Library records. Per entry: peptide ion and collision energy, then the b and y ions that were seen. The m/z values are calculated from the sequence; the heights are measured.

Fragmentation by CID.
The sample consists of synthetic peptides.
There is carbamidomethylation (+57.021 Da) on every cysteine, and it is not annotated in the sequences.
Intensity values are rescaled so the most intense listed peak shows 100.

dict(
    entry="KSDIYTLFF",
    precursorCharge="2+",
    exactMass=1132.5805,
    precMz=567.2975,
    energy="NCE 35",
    peaks=[
    (166.09, 14, "y1"),
    (216.13, 1, "b2"),
    (304.16, 1, "b5++"),
    (313.15, 46, "y2"),
    (331.16, 1, "b3"),
    (354.68, 1, "b6++"),
    (411.22, 5, "b7++"),
    (426.24, 6, "y3"),
    (444.25, 19, "b4"),
    (484.76, 33, "b8++"),
    (527.29, 12, "y4"),
    (607.31, 17, "b5"),
    (690.35, 16, "y5"),
    (708.36, 10, "b6"),
    (803.43, 2, "y6"),
    (821.44, 81, "b7"),
    (918.46, 1, "y7"),
    (968.51, 100, "b8"),
    (1005.49, 1, "y8")
]
)

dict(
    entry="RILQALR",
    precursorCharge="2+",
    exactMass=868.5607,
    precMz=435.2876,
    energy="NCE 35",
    peaks=[
    (175.12, 68, "y1"),
    (244.15, 1, "y4++"),
    (256.17, 4, "b4++"),
    (270.19, 3, "b2"),
    (288.20, 5, "y2"),
    (291.69, 4, "b5++"),
    (348.23, 1, "b6++"),
    (357.24, 3, "y6++"),
    (359.24, 7, "y3"),
    (383.28, 10, "b3"),
    (487.30, 10, "y4"),
    (511.34, 25, "b4"),
    (582.37, 60, "b5"),
    (600.38, 43, "y5"),
    (695.46, 100, "b6"),
    (713.47, 54, "y6")
]
)

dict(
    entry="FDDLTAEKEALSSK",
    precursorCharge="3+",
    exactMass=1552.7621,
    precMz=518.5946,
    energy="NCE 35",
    peaks=[
    (147.11, 1, "y1"),
    (161.09, 1, "y3++"),
    (234.14, 1, "y2"),
    (253.15, 1, "y5++"),
    (263.10, 15, "b2"),
    (317.67, 1, "y6++"),
    (321.18, 2, "y3"),
    (378.13, 7, "b3"),
    (381.72, 3, "y7++"),
    (434.26, 3, "y4"),
    (446.24, 2, "y8++"),
    (481.76, 10, "y9++"),
    (491.21, 4, "b4"),
    (505.30, 4, "y5"),
    (532.29, 23, "y10++"),
    (560.76, 1, "b10++"),
    (588.83, 19, "y11++"),
    (592.26, 1, "b5"),
    (617.30, 1, "b11++"),
    (634.34, 5, "y6"),
    (660.82, 1, "b12++"),
    (663.30, 4, "b6"),
    (703.85, 100, "y13++"),
    (704.34, 100, "b13++"),
    (762.44, 2, "y7"),
    (792.34, 1, "b7"),
    (891.48, 1, "y8"),
    (920.44, 1, "b8"),
    (962.52, 1, "y9"),
    (1049.48, 1, "b9"),
    (1063.56, 1, "y10"),
    (1120.52, 1, "b10"),
    (1176.65, 1, "y11"),
    (1233.60, 1, "b11")
]
)

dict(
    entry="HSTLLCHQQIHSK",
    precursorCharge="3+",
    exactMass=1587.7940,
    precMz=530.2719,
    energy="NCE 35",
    peaks=[
    (147.11, 1, "y1"),
    (163.58, 1, "b3++"),
    (186.11, 1, "y3++"),
    (225.10, 18, "b2"),
    (234.14, 25, "y2"),
    (306.68, 1, "y5++"),
    (326.15, 2, "b3"),
    (371.20, 27, "y3"),
    (425.21, 18, "b7++"),
    (439.23, 26, "b4"),
    (439.24, 26, "y7++"),
    (484.29, 18, "y4"),
    (489.23, 37, "b8++"),
    (552.31, 13, "b5"),
    (553.26, 27, "b9++"),
    (575.79, 17, "y9++"),
    (609.81, 28, "b10++"),
    (612.35, 25, "y5"),
    (632.33, 8, "y10++"),
    (678.34, 62, "b11++"),
    (682.86, 90, "y11++"),
    (712.34, 36, "b6"),
    (726.37, 100, "y12++"),
    (740.40, 28, "y6"),
    (849.40, 9, "b7"),
    (877.46, 11, "y7"),
    (977.46, 1, "b8"),
    (1037.49, 4, "y8"),
    (1105.52, 1, "b9"),
    (1150.58, 1, "y9"),
    (1218.60, 9, "b10")
]
)